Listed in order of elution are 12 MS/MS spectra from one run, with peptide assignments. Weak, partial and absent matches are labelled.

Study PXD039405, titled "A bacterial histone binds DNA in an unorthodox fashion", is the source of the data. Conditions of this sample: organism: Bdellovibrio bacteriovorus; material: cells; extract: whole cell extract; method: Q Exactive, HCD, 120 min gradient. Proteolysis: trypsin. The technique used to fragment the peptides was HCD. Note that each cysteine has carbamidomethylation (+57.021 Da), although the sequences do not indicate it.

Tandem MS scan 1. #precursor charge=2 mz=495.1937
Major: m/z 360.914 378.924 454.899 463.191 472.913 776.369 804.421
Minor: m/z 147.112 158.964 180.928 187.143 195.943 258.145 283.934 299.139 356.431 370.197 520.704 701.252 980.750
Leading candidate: none found

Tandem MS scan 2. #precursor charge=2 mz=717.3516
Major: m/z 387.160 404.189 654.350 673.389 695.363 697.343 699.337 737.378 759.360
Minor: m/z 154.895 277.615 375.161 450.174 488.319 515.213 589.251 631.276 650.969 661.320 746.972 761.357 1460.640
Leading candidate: none found

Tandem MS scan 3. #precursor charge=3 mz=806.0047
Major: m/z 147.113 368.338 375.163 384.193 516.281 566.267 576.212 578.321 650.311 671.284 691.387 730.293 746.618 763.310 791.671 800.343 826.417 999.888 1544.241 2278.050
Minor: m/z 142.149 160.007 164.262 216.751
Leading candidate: no confident match

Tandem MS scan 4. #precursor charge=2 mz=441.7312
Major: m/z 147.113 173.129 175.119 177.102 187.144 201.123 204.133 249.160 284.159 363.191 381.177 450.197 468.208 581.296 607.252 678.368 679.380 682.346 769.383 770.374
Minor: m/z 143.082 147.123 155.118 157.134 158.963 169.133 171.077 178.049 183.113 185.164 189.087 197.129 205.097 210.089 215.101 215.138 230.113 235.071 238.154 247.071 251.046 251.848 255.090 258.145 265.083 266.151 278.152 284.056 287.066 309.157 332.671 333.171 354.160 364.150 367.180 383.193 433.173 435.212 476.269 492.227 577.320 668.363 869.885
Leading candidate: GFTTISEK
How sure: medium
Fragment assignments: y1 = 147.113, a2 = 177.102, b2 = 205.097, y2-18 = 258.145, a3 = 278.152, y3 = 363.191, y4 = 476.269, y5 = 577.320, y6 = 678.368

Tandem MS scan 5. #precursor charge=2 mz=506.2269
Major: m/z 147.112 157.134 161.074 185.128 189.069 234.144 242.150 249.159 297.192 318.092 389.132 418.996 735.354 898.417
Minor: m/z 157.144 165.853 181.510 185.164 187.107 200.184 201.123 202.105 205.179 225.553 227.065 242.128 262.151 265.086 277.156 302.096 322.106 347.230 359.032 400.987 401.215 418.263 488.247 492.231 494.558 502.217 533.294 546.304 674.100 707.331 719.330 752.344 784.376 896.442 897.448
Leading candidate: no peptide assigned
A peptide near this m/z would explain some peaks: LYSDDALSK (2+, m/z 506.25): y1 = 147.112, y2 = 234.144, b2 = 277.156, y3 = 347.230, y4 = 418.263, y5 = 533.294, y7 = 735.354, y8 = 898.417

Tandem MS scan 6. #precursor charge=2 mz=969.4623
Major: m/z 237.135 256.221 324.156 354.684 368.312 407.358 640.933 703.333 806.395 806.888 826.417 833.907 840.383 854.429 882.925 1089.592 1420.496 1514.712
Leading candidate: unassigned

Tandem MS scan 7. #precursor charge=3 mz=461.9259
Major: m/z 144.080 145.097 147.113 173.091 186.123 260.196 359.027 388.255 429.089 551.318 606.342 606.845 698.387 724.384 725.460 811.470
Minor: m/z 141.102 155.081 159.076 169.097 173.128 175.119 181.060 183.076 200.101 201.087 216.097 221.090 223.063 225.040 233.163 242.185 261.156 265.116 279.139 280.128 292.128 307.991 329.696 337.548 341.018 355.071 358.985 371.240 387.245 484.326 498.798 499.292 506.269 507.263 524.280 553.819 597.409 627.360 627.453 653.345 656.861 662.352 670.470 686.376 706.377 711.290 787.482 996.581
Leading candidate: ATTHWLSLDVLK
How sure: very low
Fragment assignments: a2 = 145.097, y1 = 147.113, b2-18 = 155.081, b2 = 173.091, y2-18 = 242.185, y2 = 260.196, y10^2 = 606.342, y10^2 isotope = 606.845, y11^2 = 656.861, y7 = 787.482

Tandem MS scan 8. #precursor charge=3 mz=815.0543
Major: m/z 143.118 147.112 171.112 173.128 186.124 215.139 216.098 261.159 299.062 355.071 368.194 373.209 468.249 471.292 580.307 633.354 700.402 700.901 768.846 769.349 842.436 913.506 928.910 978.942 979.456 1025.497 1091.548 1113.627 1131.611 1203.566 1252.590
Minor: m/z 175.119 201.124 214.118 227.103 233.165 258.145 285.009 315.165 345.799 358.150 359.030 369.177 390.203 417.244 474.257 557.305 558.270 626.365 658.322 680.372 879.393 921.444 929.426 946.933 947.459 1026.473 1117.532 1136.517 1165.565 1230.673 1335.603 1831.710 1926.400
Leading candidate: unidentified

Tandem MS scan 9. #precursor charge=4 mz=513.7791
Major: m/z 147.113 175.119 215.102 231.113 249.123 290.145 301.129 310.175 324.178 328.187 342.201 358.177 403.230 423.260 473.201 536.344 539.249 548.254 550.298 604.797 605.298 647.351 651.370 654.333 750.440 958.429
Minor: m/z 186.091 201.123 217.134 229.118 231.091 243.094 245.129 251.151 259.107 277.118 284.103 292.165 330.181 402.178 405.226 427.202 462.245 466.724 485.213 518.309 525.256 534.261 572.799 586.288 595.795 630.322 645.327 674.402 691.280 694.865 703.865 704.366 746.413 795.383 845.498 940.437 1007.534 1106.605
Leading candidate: none found

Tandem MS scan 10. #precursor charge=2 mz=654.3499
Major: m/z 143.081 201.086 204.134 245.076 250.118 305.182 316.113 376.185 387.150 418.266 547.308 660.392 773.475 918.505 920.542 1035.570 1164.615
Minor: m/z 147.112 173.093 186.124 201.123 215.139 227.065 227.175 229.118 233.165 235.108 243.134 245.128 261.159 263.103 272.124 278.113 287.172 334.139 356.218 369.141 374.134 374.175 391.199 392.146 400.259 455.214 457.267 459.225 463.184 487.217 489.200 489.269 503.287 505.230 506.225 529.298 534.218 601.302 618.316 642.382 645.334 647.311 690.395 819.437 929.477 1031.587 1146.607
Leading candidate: no peptide assigned
A peptide near this m/z would explain some peaks: AAEDFLLELTGK (2+, m/z 653.85): b2 = 143.081, y1 = 147.112, y2 = 204.134, b3 = 272.124, y3 = 305.182, b4 = 387.150, y4 = 418.266, b5 = 534.218, y5 = 547.308, y6 = 660.392, y7 = 773.475, y8 = 920.542, y9 = 1035.570, y10 = 1164.615

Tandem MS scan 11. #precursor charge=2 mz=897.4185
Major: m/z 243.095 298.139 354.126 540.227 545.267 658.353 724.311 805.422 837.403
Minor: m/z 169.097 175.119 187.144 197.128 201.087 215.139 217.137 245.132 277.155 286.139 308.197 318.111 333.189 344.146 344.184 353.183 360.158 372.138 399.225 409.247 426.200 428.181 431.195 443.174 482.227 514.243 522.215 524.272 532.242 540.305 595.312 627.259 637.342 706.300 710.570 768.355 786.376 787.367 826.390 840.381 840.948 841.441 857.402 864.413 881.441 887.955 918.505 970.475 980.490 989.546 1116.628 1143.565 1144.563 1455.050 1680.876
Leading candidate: none found

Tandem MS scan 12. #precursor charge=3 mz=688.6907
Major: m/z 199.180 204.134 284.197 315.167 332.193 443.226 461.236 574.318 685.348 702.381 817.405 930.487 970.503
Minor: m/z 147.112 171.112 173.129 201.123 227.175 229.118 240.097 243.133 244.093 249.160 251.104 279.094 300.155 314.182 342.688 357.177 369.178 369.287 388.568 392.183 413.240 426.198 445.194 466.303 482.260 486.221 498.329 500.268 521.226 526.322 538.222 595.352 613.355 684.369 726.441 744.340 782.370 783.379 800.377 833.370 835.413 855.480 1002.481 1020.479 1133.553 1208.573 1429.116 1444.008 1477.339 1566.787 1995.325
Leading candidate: LLGLESLEDYIDQLEQGK with an M+1 precursor
How sure: fairly high
Modified residues: none
Calculated monoisotopic mass: 2062.0470 Da
Explained intensity: 82%
Fragment assignments: y1 = 147.112, internal LG = 171.112, internal SL-28 = 173.129, a2 = 199.180, internal SL = 201.123, y2 = 204.134, b2 = 227.175, internal ID = 229.118, internal LE = 243.133, internal DQ = 244.093, b3 = 284.197, internal GLE = 300.155, y3-18 = 314.182, y3-17 = 315.167, y3 = 332.193, y6-18^2 = 342.688, internal IDQ = 357.177, internal DYI = 392.183, internal LGLE = 413.240, y4-18 = 443.226, internal SLED = 445.194, y4 = 461.236, internal DQLE = 486.221, a5 = 498.329, internal LEDY = 521.226, b5 = 526.322, y5 = 574.318, b6 = 613.355, y6-18 = 684.369, y6-17 = 685.348, y6 = 702.381, b7 = 726.441, y7-17 = 800.377, y7 = 817.405, b8 = 855.480, y8 = 930.487, b9 = 970.503, y10 = 1208.573